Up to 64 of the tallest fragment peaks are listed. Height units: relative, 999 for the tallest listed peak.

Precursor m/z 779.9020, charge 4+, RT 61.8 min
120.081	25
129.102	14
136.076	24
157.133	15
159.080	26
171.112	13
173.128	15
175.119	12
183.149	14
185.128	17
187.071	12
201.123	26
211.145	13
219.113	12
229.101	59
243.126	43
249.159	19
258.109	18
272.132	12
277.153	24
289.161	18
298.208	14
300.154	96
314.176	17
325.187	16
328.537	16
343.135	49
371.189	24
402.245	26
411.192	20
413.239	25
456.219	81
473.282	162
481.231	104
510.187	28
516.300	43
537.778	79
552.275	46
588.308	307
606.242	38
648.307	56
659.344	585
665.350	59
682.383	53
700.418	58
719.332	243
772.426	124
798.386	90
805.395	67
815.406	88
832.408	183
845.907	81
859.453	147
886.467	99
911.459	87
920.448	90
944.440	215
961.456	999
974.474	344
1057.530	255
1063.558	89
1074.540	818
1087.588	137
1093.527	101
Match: NNNLLLLDEPTNHLDIEAIDSLADAINR (confidence 90%)
Modified residues: none; Bond coverage: 13 of 27; Source protein: ABC transporter domain-containing protein (PPAR00522_LOCUS490, A0A7S0UP19)
Fragment annotation:
ion	m/z
y1	175.119
ADA internal	258.109
y2-NH3	272.132
y2	289.161
AID internal	300.154
b3	343.135
LADA internal	371.189
y3	402.245
b4	456.219
y4	473.282
b5-NH3	552.275
y5	588.308
y6	659.344
b6-NH3	665.350
b6	682.383
y7	772.426
y8	859.453
y9	974.474
y10	1087.588

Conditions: The sample was taken from Polytomella sp. SAG 198.80. The sample: strain: SAG 198.80; material: cells; medium: HAP medium with acetate (1 gC/L); time: exponential growth phase. The enzyme used for digestion was trypsin. The instrument was Q Exactive HF.